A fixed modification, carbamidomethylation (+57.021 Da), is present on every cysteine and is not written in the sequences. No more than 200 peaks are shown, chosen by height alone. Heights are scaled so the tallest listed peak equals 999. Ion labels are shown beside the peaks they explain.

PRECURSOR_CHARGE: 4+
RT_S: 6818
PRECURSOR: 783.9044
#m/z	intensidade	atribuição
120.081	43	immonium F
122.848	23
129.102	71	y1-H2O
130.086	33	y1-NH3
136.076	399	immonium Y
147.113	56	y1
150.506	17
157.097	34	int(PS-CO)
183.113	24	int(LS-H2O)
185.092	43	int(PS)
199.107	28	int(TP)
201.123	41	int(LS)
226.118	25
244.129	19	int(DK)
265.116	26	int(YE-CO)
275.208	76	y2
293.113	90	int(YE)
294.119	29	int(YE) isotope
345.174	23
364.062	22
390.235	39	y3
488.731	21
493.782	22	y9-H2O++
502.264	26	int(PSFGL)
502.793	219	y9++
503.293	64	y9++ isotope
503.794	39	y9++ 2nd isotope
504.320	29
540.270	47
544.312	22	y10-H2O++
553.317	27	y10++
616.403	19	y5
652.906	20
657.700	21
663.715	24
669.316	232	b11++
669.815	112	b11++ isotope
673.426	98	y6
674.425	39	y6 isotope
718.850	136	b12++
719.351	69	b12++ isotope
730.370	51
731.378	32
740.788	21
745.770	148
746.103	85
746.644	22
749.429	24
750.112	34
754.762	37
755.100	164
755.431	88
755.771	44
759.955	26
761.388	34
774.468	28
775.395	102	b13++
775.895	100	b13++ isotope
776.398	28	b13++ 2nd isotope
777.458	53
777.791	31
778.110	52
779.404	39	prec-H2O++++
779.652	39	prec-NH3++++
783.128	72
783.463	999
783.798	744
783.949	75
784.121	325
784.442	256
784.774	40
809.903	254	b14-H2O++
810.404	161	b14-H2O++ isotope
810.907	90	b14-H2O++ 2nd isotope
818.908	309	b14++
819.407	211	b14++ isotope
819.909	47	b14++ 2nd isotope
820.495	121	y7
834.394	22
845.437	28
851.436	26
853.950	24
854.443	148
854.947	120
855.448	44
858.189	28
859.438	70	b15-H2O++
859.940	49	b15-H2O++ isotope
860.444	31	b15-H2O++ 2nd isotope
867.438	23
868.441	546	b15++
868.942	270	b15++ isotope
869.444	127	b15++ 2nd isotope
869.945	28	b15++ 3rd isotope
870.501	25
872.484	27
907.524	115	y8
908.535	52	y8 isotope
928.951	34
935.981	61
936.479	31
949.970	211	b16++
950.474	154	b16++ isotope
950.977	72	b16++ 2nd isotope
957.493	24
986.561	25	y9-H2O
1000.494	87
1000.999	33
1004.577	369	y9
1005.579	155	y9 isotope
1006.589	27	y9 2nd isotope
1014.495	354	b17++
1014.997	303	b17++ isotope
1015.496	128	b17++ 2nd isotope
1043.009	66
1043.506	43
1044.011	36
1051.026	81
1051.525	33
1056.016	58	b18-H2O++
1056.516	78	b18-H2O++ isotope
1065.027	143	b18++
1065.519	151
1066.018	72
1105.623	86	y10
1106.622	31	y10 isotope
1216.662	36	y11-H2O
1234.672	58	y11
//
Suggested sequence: DDRYFARLGQDVLSVYETPSFGLLDKK
Estimated confidence: 99%
Alternative assignments: none in contention
Precursor error: -1.4 ppm
Matched intensity: 59%
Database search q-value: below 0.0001
Protein match: Eukaryotic translation initiation factor 3 subunit B (LOC113494682, A0A7E5VL21)
Location: 311-337
Taxon: Trichoplusia ni

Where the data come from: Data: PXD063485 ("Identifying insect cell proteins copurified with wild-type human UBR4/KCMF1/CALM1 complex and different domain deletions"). Species of origin: Trichoplusia ni. Proteins were digested with trypsin. Note that the data were acquired on Orbitrap Exploris 480 with HCD fragmentation.